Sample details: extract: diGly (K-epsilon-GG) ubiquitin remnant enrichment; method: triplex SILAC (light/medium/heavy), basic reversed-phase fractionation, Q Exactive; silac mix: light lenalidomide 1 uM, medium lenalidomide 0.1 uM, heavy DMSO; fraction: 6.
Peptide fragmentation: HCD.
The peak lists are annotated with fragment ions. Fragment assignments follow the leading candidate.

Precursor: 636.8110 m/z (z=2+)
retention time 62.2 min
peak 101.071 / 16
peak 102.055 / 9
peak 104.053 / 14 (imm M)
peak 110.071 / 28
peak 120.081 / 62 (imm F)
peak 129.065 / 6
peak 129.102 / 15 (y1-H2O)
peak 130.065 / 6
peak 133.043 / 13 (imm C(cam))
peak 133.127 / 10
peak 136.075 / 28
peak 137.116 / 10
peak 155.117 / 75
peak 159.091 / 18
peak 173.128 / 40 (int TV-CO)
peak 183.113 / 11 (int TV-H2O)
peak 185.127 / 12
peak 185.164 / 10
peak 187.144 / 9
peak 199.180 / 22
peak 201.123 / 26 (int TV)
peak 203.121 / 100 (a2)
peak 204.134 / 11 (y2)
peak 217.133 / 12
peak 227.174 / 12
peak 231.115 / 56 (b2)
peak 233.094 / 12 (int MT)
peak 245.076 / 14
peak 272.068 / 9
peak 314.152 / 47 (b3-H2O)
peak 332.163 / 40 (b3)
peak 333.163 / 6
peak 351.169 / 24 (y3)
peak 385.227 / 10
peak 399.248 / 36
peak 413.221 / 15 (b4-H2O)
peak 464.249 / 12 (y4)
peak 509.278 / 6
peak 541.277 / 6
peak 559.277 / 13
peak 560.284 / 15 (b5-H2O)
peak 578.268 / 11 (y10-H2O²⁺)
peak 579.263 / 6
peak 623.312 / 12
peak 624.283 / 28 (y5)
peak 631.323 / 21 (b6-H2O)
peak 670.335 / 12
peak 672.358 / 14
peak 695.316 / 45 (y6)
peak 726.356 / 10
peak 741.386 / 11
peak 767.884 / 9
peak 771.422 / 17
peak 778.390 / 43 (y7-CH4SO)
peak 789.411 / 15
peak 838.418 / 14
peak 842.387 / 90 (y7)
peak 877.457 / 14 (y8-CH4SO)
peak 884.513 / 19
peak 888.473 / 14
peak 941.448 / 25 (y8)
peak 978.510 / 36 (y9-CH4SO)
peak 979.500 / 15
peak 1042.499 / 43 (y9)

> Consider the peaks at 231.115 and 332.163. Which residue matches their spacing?
The gap comes to 101.048. The residue that fits is threonine (T), residue mass 101.048.

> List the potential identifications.
VMTVFAC(+57.02)LM(+15.99)GK (confidence 99%)